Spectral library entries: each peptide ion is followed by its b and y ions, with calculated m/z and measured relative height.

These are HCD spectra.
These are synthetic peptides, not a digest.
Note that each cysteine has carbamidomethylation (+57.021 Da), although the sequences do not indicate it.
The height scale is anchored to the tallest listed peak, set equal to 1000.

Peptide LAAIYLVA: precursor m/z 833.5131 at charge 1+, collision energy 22
Mz 256.166 | y 20 | ann b3
Mz 369.250 | y 70 | ann b4
Mz 465.271 | y 80 | ann y4
Mz 532.313 | y 280 | ann b5
Mz 578.355 | y 30 | ann y5
Mz 645.397 | y 610 | ann b6
Mz 649.392 | y 10 | ann y6
Mz 744.465 | y 1000 | ann b7

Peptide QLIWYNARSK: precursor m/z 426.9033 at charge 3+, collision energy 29
Mz 147.113 | y 120 | ann y1
Mz 231.145 | y 20 | ann y4^2+
Mz 234.145 | y 30 | ann y2
Mz 242.150 | y 60 | ann b2
Mz 288.167 | y 90 | ann y5^2+
Mz 355.234 | y 40 | ann b3
Mz 369.698 | y 330 | ann y6^2+
Mz 390.246 | y 80 | ann y3
Mz 461.283 | y 380 | ann y4
Mz 462.738 | y 580 | ann y7^2+
Mz 519.280 | y 140 | ann y8^2+
Mz 566.799 | y 150 | ann b9^2+
Mz 575.326 | y 1000 | ann y5
Mz 575.822 | y 10 | ann y9^2+
Mz 738.389 | y 840 | ann y6
Mz 889.457 | y 20 | ann b7
Mz 924.469 | y 240 | ann y7

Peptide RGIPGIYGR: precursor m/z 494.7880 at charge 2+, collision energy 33
Mz 175.119 | y 620 | ann y1
Mz 214.130 | y 50 | ann b2
Mz 232.140 | y 70 | ann y2
Mz 327.214 | y 240 | ann b3
Mz 331.685 | y 190 | ann y6^2+
Mz 395.204 | y 100 | ann y3
Mz 481.288 | y 310 | ann b5
Mz 508.288 | y 40 | ann y4
Mz 565.309 | y 130 | ann y5
Mz 594.372 | y 630 | ann b6
Mz 662.362 | y 1000 | ann y6
Mz 757.436 | y 260 | ann b7
Mz 775.446 | y 180 | ann y7
Mz 814.457 | y 240 | ann b8
Mz 832.468 | y 700 | ann y8

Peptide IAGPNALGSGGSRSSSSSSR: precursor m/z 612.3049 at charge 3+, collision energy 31
Mz 175.119 | y 20 | ann y1
Mz 185.128 | y 140 | ann b2
Mz 242.150 | y 40 | ann b3
Mz 436.215 | y 90 | ann y4
Mz 453.246 | y 40 | ann b5
Mz 499.237 | y 10 | ann y10^2+
Mz 524.283 | y 30 | ann b6
Mz 527.747 | y 60 | ann y11^2+
Mz 571.263 | y 110 | ann y12^2+
Mz 599.774 | y 1000 | ann y13^2+
Mz 656.316 | y 730 | ann y14^2+
Mz 691.835 | y 380 | ann y15^2+
Mz 697.311 | y 10 | ann y7
Mz 748.856 | y 300 | ann y16^2+
Mz 797.382 | y 210 | ann y17^2+
Mz 825.893 | y 820 | ann y18^2+
Mz 861.412 | y 510 | ann y19^2+

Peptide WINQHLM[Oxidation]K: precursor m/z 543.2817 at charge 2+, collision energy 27
Mz 147.113 | y 100 | ann y1
Mz 294.148 | y 130 | ann y2
Mz 300.171 | y 220 | ann b2
Mz 393.700 | y 100 | ann y6^2+
Mz 407.232 | y 80 | ann y3
Mz 414.214 | y 40 | ann b3
Mz 450.242 | y 110 | ann y7^2+
Mz 470.229 | y 30 | ann b7^2+
Mz 542.272 | y 30 | ann b4
Mz 544.291 | y 190 | ann y4
Mz 672.350 | y 70 | ann y5
Mz 679.331 | y 50 | ann b5
Mz 786.393 | y 1000 | ann y6
Mz 792.415 | y 80 | ann b6
Mz 899.477 | y 230 | ann y7
Mz 939.451 | y 80 | ann b7

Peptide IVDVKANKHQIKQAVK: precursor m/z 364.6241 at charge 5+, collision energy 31
Mz 147.113 | y 1000 | ann y1
Mz 213.160 | y 197 | ann b2
Mz 246.181 | y 316 | ann y2
Mz 317.218 | y 237 | ann y3
Mz 317.863 | y 92 | ann y8^3+
Mz 328.187 | y 184 | ann b3
Mz 422.254 | y 171 | ann y11^3+
Mz 427.255 | y 276 | ann b4
Mz 445.277 | y 211 | ann y4
Mz 464.953 | y 592 | ann y12^3+
Mz 476.290 | y 395 | ann y8^2+
Mz 497.975 | y 368 | ann y13^3+
Mz 536.318 | y 658 | ann y14^3+
Mz 540.338 | y 118 | ann y9^2+
Mz 573.372 | y 224 | ann y5
Mz 597.359 | y 184 | ann y10^2+
Mz 623.867 | y 237 | ann b11^2+
Mz 632.878 | y 803 | ann y11^2+
Mz 686.456 | y 171 | ann y6
Mz 696.925 | y 460 | ann y12^2+
Mz 814.515 | y 197 | ann y7
Mz 951.573 | y 132 | ann y8

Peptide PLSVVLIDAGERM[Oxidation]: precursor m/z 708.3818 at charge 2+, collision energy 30
Mz 211.144 | y 540 | ann b2
Mz 298.176 | y 590 | ann b3
Mz 397.245 | y 610 | ann b4
Mz 496.313 | y 610 | ann b5
Mz 579.255 | y 510 | ann y5
Mz 609.397 | y 360 | ann b6
Mz 694.282 | y 950 | ann y6
Mz 722.481 | y 70 | ann b7
Mz 807.367 | y 850 | ann y7
Mz 837.508 | y 40 | ann b8
Mz 920.451 | y 1000 | ann y8
Mz 1019.519 | y 720 | ann y9
Mz 1118.587 | y 170 | ann y10
Mz 1205.620 | y 520 | ann y11
Mz 1318.703 | y 40 | ann y12

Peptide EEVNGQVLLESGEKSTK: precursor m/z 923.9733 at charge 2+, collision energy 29
Mz 147.113 | y 60 | ann y1
Mz 248.160 | y 50 | ann y2
Mz 259.092 | y 370 | ann b2
Mz 335.193 | y 160 | ann y3
Mz 358.161 | y 100 | ann b3
Mz 463.287 | y 130 | ann y4
Mz 472.204 | y 50 | ann b4
Mz 529.225 | y 50 | ann b5
Mz 649.352 | y 160 | ann y6
Mz 657.284 | y 120 | ann b6
Mz 688.375 | y 80 | ann y13^2+
Mz 736.384 | y 470 | ann y7
Mz 745.396 | y 320 | ann y14^2+
Mz 756.352 | y 140 | ann b7
Mz 794.931 | y 380 | ann y15^2+
Mz 865.426 | y 490 | ann y8
Mz 869.436 | y 100 | ann b8
Mz 978.510 | y 600 | ann y9
Mz 1091.594 | y 1000 | ann y10
Mz 1190.663 | y 490 | ann y11
Mz 1318.721 | y 110 | ann y12
Mz 1375.743 | y 370 | ann y13
Mz 1489.786 | y 250 | ann y14
Mz 1588.854 | y 50 | ann y15

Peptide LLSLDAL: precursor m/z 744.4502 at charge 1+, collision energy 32
Mz 132.102 | y 128 | ann y1
Mz 203.139 | y 277 | ann y2
Mz 227.175 | y 947 | ann b2
Mz 314.207 | y 1000 | ann b3
Mz 318.166 | y 181 | ann y3
Mz 427.292 | y 64 | ann b4
Mz 431.250 | y 43 | ann y4
Mz 518.282 | y 64 | ann y5
Mz 542.318 | y 202 | ann b5
Mz 613.356 | y 85 | ann b6
Mz 631.366 | y 43 | ann y6

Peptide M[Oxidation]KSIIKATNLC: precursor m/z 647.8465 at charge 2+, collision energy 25
Mz 179.048 | y 600 | ann y1
Mz 276.138 | y 580 | ann b2
Mz 292.133 | y 220 | ann y2
Mz 363.170 | y 140 | ann b3
Mz 406.175 | y 130 | ann y3
Mz 476.254 | y 190 | ann b4
Mz 502.284 | y 130 | ann b9^2+
Mz 558.826 | y 750 | ann b10^2+
Mz 578.260 | y 160 | ann y5
Mz 589.338 | y 360 | ann b5
Mz 706.355 | y 300 | ann y6
Mz 717.433 | y 80 | ann b6
Mz 788.470 | y 90 | ann b7
Mz 819.439 | y 290 | ann y7
Mz 889.518 | y 110 | ann b8
Mz 932.523 | y 260 | ann y8
Mz 1003.560 | y 250 | ann b9
Mz 1019.555 | y 1000 | ann y9
Mz 1116.645 | y 370 | ann b10

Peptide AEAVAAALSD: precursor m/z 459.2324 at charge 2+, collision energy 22
Mz 134.045 | y 560 | ann y1
Mz 201.087 | y 240 | ann b2
Mz 221.077 | y 1000 | ann y2
Mz 272.124 | y 140 | ann b3
Mz 334.161 | y 110 | ann y3
Mz 371.193 | y 70 | ann b4
Mz 405.198 | y 120 | ann y4
Mz 442.230 | y 90 | ann b5
Mz 476.235 | y 60 | ann y5
Mz 513.267 | y 210 | ann b6
Mz 547.272 | y 60 | ann y6
Mz 584.304 | y 420 | ann b7
Mz 697.388 | y 150 | ann b8
Mz 717.378 | y 60 | ann y8